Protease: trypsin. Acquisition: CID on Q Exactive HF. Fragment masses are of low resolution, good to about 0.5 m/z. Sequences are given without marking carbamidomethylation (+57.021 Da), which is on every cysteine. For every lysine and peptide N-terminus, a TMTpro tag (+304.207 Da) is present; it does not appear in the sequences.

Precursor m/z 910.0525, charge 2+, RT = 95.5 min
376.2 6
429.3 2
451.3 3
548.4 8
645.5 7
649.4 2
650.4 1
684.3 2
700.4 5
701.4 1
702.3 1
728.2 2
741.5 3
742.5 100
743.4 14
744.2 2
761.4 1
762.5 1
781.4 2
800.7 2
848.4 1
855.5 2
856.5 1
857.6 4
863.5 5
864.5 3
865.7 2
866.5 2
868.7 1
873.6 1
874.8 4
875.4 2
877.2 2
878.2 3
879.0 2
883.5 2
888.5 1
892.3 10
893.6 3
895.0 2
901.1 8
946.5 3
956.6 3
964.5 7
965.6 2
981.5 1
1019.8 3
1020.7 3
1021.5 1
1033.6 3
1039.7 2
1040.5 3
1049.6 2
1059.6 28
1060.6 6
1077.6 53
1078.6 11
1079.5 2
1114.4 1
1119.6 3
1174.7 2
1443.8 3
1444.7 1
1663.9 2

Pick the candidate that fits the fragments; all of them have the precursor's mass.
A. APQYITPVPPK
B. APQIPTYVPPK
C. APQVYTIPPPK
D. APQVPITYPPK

C fits best.

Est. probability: 99%
Peak identities:
m/z 451.3: y1
m/z 548.4: y2
m/z 645.5: y3
m/z 742.5: y4
m/z 855.5: y5
m/z 956.6: y6
m/z 1119.6: y7
m/z 1443.8: y10
m/z 376.2: b1
m/z 700.4: b4
m/z 863.5: b5
m/z 964.5: b6
m/z 1077.6: b7
m/z 1174.7: b8
m/z 946.5: b6-H2O
m/z 1059.6: b7-H2O
m/z 901.1: precursor-H2O++
m/z 701.4: b4 iso1
m/z 743.4: y4 iso1
m/z 856.5: y5 iso1
m/z 864.5: b5 iso1
m/z 965.6: b6 iso1
m/z 1078.6: b7 iso1
m/z 1444.7: y10 iso1